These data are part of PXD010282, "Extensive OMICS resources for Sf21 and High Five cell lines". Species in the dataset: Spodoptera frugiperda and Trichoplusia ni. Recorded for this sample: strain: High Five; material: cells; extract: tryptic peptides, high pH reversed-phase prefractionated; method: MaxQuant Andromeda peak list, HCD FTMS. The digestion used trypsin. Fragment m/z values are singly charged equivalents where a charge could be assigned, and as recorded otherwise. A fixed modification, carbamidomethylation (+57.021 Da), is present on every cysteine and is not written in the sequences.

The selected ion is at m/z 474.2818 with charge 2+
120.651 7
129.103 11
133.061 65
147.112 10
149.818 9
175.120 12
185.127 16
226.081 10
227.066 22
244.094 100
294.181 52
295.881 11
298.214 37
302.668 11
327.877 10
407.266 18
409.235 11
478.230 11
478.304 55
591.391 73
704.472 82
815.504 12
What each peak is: 147.11: y1, 294.18: y2, 407.27: y3, 478.30: y4, 591.39: y5, 704.47: y6, 244.09: b2, 129.10: y1-H2O, 815.50: y7-NH3, 226.08: b2-H2O, 227.07: b2-NH3, 185.13: int. IA, 298.21: int. LIA
Putative peptide: DQLIALFK (very strong, 99%)
PTMs: none; Formula: C45H74N10O12; Precursor mass error: +0.3 ppm; Bonds covered: 6 of 7; Observed mass: 946.549 Da; Order taken from the database: D1-Q2